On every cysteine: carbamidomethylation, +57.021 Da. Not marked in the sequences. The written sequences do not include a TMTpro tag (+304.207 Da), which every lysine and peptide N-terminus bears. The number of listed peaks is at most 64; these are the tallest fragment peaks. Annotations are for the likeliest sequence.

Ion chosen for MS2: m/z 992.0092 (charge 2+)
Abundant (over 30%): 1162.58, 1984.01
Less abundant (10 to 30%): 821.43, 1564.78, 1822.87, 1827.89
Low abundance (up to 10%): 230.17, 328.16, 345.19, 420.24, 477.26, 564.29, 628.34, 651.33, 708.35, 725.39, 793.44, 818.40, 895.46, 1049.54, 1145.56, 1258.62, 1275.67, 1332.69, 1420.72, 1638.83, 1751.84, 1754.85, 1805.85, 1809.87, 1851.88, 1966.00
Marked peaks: y3 at 345.19; y6 at 628.34; y7 at 725.39; y9 at 895.46; y11 at 1049.54; y12 at 1162.58; y13 at 1275.67; y14 at 1332.69; b1 at 420.24; b2 at 477.26; b3 at 564.29; b4 at 651.33; b5 at 708.35; b6 at 821.43; b11 at 1258.62; b15 at 1638.83; y3-NH3 at 328.16; y12-NH3 at 1145.56; a6 at 793.44
Leading candidate: DGSSGIP(+15.99)GPP(+15.99)GPP(+15.99)GLP(+15.99)GR (confidence 75%)
Precursor neutral mass: 1982.004 Da

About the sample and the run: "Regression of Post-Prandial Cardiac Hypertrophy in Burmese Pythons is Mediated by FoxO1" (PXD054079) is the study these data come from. The sample was prepared from Python bivittatus. The sample: material: heart ventricle tissue; mixed: pooled feeding timepoints (TMT multiplex). The enzyme used for digestion was trypsin. The data come from Q Exactive HF-X. These are deconvoluted peaks, so an ion of higher charge, the precursor included, can appear at its 1+ m/z.